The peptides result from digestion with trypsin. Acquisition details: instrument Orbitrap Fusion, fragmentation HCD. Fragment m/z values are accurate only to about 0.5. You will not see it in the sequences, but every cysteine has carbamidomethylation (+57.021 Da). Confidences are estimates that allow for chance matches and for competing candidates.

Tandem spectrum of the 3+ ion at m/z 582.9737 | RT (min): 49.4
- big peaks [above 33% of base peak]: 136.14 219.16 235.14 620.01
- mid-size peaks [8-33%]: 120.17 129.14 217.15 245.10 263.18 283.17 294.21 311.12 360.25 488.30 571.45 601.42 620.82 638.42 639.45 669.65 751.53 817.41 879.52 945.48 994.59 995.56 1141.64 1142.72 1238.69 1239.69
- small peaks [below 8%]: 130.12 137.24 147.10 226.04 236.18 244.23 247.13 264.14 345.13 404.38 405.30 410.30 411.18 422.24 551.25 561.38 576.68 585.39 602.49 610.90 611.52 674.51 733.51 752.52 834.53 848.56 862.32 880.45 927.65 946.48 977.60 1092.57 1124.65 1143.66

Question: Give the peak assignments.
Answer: imm(F) (120.17); y1-H2O (129.14); imm(Y) (136.14); y1 (147.10); a2 (219.16); b2 (247.13); y2 (294.21); y3-NH3 (405.30); b3 (410.30); y3 (422.24); y4 (551.25); y9(2+) (571.45); y10-H2O(2+) (610.90); y10(2+) (620.01); y5 (638.42); y5 iso1 (639.45); y11(2+) (669.65); y6-H2O (733.51); y6 (751.53); y6 iso1 (752.52); y7 (879.52); y7 iso1 (880.45); y8 (994.59); y8 iso1 (995.56); b9-NH3 (1092.57); y9-NH3 (1124.65); y9 (1141.64); y9 iso1 (1142.72); y10 (1238.69); y10 iso1 (1239.69)

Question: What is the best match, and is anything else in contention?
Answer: VFYVPFDKLSEQFK
Probability correct: 99%

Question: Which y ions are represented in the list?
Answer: y1, y2, y3, y4, y5, y6, y7, y8, y9, y10 and y11.

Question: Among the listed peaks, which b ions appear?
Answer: b2 and b3.

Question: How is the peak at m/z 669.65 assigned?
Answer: Ion: y11(2+). m/z: 669.65. Corresponds to the last 11 residues (VPFDKLSEQFK), charge 2+.